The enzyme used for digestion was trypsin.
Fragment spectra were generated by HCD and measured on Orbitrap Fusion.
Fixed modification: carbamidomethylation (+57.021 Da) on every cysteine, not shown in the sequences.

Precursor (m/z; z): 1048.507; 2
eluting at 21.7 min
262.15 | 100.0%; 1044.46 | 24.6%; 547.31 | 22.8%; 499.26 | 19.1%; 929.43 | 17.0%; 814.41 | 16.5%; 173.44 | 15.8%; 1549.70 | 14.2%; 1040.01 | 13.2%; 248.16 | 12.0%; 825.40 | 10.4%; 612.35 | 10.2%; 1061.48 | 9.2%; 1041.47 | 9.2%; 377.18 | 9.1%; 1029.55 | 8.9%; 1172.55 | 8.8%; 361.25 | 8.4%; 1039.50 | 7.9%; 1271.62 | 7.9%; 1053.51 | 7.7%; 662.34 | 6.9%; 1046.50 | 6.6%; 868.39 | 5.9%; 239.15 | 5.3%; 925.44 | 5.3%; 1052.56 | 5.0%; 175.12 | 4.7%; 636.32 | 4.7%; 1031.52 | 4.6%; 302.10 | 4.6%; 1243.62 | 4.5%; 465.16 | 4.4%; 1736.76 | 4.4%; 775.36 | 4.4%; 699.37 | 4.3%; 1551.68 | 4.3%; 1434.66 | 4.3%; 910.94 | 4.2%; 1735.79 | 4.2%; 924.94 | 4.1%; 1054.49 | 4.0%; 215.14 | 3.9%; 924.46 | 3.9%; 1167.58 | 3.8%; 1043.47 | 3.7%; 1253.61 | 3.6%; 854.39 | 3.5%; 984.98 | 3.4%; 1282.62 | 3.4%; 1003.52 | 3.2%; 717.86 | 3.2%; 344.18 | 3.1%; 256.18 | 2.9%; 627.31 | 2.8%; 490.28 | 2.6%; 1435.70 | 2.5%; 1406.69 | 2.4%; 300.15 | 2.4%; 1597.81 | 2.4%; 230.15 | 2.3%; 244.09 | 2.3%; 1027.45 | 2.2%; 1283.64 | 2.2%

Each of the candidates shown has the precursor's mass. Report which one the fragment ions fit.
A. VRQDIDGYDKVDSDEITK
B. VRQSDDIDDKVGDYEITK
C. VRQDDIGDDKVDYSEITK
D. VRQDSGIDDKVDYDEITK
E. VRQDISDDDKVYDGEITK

The answer is E.

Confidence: confident, 99%
Identified fragments: {"215.14": "int. IT", "230.15": "y2-H2O", "239.15": "b2-NH3", "244.09": "int. QD", "248.16": "y2", "256.18": "b2", "302.10": "int. DGE", "344.18": "int. EIT", "361.25": "y3", "465.16": "int. YDGE", "490.28": "y4", "499.26": "b4", "547.31": "y5", "612.35": "b5", "627.31": "b11-H2O(2+)", "636.32": "b11(2+)", "662.34": "y6", "699.37": "b6", "717.86": "b12(2+)", "775.36": "b13(2+)", "814.41": "b7", "825.40": "y7", "868.39": "b15(2+)", "924.46": "y8", "924.94": "b16(2+)", "925.44": "b16(2+) iso1", "929.43": "b8", "1039.50": "p-H2O(2+)", "1040.01": "p-NH3(2+)", "1044.46": "b9", "1052.56": "y9", "1167.58": "y10", "1172.55": "b10", "1243.62": "a11", "1253.61": "b11-H2O", "1271.62": "b11", "1282.62": "y11", "1549.70": "b13", "1735.79": "b15"}